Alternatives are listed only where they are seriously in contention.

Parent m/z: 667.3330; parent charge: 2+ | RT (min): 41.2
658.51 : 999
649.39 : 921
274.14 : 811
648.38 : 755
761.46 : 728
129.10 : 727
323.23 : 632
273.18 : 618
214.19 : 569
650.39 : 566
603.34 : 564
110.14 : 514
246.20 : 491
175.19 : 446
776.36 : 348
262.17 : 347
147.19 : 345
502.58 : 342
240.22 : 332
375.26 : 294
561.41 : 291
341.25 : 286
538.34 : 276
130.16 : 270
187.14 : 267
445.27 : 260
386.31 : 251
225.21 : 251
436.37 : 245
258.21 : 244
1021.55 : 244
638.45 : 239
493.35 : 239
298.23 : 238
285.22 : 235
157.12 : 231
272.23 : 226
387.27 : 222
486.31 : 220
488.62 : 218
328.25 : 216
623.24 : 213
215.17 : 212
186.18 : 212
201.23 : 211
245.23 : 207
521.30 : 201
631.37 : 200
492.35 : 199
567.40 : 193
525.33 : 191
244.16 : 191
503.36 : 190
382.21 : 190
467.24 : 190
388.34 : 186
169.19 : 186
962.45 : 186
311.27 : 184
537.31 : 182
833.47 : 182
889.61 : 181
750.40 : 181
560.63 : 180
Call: EADEKLSGELSR (very strong, 99%)
PTMs: none | Chemical formula: C54H92N16O23 | Theoretical neutral mass: 1332.6521 Da | Precursor error: -0.5 ppm | Matched intensity: 28% | Bonds covered: 8 of 11 | Precursor neutral mass: 1332.651 Da | Order taken from the database: E1-A2, D3-E4, G8-E9
Assignments:
y_1-18 157.12
y_1 175.19
b_2 201.23
y_2-18 244.16
y_2 262.17
b_3-18 298.23
y_3 375.26
b_4 or y_8^2 445.27
y_4-18 486.31
y_5 561.41
y_10^2 567.40
y_6-17 631.37
y_6 648.38
precursor-18^2 658.51
y_7 761.46
y_8 889.61

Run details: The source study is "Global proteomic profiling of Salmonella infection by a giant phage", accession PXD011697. Conditions of this sample: organism: Salmonella enterica serovar Typhimurium; material: cells; medium: M9CA medium with glucose. Enzymatic digestion was performed using trypsin. The mass spectrometer was Orbitrap Fusion Lumos. Fragments were measured at unit resolution, so match them within 0.5 m/z.